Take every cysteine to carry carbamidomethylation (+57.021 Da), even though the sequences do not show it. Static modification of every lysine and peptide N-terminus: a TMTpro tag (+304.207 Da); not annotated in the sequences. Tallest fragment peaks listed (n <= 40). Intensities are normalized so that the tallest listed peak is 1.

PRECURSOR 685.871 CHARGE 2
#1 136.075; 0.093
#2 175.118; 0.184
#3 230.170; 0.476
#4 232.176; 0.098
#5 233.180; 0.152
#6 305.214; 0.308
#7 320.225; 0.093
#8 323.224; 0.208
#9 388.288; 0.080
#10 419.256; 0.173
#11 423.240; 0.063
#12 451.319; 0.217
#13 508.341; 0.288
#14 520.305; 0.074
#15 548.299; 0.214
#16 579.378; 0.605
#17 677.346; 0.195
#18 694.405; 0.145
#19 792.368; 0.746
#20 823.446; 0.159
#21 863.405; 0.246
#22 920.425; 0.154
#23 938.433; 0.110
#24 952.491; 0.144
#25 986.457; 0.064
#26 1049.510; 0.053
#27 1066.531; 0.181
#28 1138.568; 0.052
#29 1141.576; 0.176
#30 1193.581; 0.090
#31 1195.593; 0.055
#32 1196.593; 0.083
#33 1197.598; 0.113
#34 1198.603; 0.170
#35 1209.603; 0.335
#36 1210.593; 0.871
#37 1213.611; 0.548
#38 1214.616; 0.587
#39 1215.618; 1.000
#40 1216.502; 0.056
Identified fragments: y(1) (451.319), y(2) (508.341), y(3) (579.378), y(4) (694.405), y(5) (823.446), y(6) (952.491), b(1) (419.256), b(2) (548.299), b(3) (677.346), b(4) (792.368), b(5) (863.405), b(6) (920.425), a(2) (520.305), intact tag (305.214)
Putative peptide: NEEDAGK (prob. 99%)
Cleavages seen: 6 of 6 | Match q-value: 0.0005 | From protein: Heterogeneous nuclear ribonucleoprotein A/B (HNRNPAB, Q99729) | Location: 64-70 | Observed mass: 1369.727 Da

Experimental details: Sample species: Homo sapiens. Cleavage enzyme: trypsin. Instrument: Orbitrap Exploris 480; fragmentation: HCD.